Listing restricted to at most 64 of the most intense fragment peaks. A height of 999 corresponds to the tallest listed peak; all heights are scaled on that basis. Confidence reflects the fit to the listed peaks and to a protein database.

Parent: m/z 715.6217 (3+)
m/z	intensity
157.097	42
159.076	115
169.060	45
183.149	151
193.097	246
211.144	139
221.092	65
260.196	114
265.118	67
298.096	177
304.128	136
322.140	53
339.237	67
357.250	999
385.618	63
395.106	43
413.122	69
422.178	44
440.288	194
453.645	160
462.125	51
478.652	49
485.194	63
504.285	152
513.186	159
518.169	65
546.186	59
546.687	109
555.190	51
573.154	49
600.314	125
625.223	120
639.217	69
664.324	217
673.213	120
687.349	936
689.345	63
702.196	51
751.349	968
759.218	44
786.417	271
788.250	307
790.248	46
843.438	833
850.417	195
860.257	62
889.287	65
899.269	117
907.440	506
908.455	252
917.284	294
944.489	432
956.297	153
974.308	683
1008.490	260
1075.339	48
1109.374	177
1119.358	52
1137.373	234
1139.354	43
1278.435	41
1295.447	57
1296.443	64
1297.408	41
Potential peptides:
1. GGTC(+57.02)HC(+57.02)DEGYTGVSC(+57.02)M(+15.99)PLK, probability 99%
PTMs: carbamidomethylation on C4, carbamidomethylation on C6, carbamidomethylation on C15 and oxidation on M16
Calculated mass: 2143.8431 Da
Precursor error: +0.1 ppm
Cleavages seen: 13 of 18
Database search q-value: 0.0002
Neutral mass: 2143.843 Da
Interpreted peaks:
157.097: int. GV
159.076: int. GT
183.149: int. PL-28
193.097: int. GY-28
211.144: int. PL
221.092: int. GY
260.196: y2
265.118: int. YT
298.096: int. C(+57.02)H
304.128: int. GYT-18
322.140: int. GYT
339.237: y3-18
357.250: y3
385.618: b7-18(2+)
395.106: int. SC(+57.02)M(+15.99)
413.122: int. HC(+57.02)D
440.288: y4-64
478.652: b9-18(2+)
485.194: a5
504.285: y4
513.186: b5
573.154: int. C(+57.02)HC(+57.02)D
600.314: y5-64
639.217: b12-18(2+)
664.324: y5
673.213: b6
687.349: y6-64
751.349: y6
786.417: y7-64
788.250: b7
843.438: y8-64
850.417: y7
889.287: a8
899.269: b8-18
907.440: y8
917.284: b8
944.489: y9-64
956.297: b9-18
974.308: b9
1008.490: y9
1109.374: a10
1119.358: b10-18
1137.373: b10
1295.447: b12
1296.443: b12 13C

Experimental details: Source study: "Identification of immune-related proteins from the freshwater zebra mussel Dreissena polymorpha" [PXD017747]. Species: Dreissena polymorpha. The protein sample was treated with trypsin for digestion. Instrument = Q Exactive HF.